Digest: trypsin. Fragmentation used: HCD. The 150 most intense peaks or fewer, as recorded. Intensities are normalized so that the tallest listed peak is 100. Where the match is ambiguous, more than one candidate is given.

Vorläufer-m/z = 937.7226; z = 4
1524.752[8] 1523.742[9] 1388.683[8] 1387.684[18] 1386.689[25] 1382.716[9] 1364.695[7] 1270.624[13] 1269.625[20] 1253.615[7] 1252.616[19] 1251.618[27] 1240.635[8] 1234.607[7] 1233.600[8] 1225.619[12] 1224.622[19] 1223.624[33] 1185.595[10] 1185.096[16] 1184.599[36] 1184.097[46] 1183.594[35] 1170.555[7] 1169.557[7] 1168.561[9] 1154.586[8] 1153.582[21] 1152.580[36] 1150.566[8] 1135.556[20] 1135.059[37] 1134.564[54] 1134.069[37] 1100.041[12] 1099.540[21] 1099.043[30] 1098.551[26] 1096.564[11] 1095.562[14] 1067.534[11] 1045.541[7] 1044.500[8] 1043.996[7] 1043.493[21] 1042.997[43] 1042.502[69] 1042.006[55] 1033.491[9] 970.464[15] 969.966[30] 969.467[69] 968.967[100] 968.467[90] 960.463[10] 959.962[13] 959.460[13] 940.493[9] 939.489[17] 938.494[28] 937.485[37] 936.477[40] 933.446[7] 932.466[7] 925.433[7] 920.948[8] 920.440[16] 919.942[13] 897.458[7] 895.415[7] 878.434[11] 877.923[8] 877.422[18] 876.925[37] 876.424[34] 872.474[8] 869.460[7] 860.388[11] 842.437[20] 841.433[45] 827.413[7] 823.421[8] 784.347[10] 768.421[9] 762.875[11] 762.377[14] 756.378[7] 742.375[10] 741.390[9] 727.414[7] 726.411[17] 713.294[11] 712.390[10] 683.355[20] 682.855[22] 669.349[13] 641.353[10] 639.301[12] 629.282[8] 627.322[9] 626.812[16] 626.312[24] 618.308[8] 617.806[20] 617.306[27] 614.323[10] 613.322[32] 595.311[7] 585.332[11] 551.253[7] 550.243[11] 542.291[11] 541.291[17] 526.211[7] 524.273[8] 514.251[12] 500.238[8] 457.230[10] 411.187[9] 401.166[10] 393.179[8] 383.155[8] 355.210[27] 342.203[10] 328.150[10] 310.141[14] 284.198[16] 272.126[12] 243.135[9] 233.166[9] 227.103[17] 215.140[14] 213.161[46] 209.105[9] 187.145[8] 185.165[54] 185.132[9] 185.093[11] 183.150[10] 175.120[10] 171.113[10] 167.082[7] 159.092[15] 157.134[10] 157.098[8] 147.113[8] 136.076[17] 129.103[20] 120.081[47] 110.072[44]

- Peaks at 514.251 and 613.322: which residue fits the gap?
  Difference 99.071, in line with valine (V) (residue mass 99.068).

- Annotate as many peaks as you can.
  y1 147.11 | y3 355.21 | y4 541.29 | y5 669.35 | y6 768.42 | y7 897.46 | y9 1095.56 | y10 1152.58 | y11 1223.62 | y12 1386.69 | y13 1523.74 | y13^2 762.38 | y15^2 876.42 | y16^2 919.94 | y17^2 968.47 | y18^2 1042.01 | y19^2 1098.55 | y20^2 1134.07 | y20^3 756.38 | y21^2 1183.59 | b2 213.16 | b3 342.20 | b4 457.23 | b5 514.25 | b6 613.32 | b7 726.41 | b8 841.43 | b10 1067.53 | b12 1269.63 | b13 1382.72 | y1-18 129.10 | y17-18^2 959.46 | y18-17^2 1033.49 | b6-18 595.31 | b8-18 823.42 | b11-18 1150.57 | b12-18 1251.62 | b13-18 1364.70 | a2 185.17 | int(GV) 157.10 | int(PS-18) 167.08 | int(VA) 171.11 | int(PS) 185.09 | int(TI-28) 187.15 | int(HA) 209.11 | int(TI) 215.14 | int(PE) 227.10 | int(LE) 243.14 | int(DGV) 272.13 | int(IVA) 284.20 | int(PET-18) 310.14 | int(PET) 328.15 | int(EDGV) 401.17 | int(PSPMH) 550.24 | int(PETTIV) 641.35 | Imm-H 110.07 | Imm-F 120.08 | Imm-Y 136.08 | Imm-W 159.09 | y4 13C 542.29 | b6 13C 614.32 | b7 13C 727.41 | y13^2 13C 762.88 | b8 13C 842.44 | y15^2 13C 876.93 | y15^2 13C2 877.42 | y15^2 13C3 877.92 | y16^2 13C 920.44 | y16^2 13C2 920.95 | y17-18^2 13C 959.96 | y17-18^2 13C2 960.46 | y17^2 13C 968.97 | y17^2 13C2 969.47 | y17^2 13C3 969.97 | y18^2 13C 1042.50 | y18^2 13C2 1043.00 | y18^2 13C3 1043.49 | y9 13C 1096.56 | y20^2 13C 1134.56 | y20^2 13C2 1135.06 | y20^2 13C3 1135.56 | y10 13C 1153.58 | y10 13C2 1154.59 | y21^2 13C 1184.10 | y21^2 13C2 1184.60 | y21^2 13C3 1185.10 | y11 13C 1224.62 | y11 13C2 1225.62 | b12-18 13C 1252.62 | b12-18 13C2 1253.62 | b12 13C 1270.62 | y12 13C 1387.68 | y12 13C2 1388.68 | y13 13C 1524.75

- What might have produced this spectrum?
  VLEDGVLDPETTIVAIFPSPMHYAGPTEVQWHAK, 99%

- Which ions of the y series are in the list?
  y1, y3, y4, y5, y6, y7, y9, y10, y11, y12, y13, y15, y16, y17, y18, y19, y20 and y21.

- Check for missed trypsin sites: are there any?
  No missed sites.

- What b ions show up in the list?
  b2, b3, b4, b5, b6, b7, b8, b10, b12 and b13.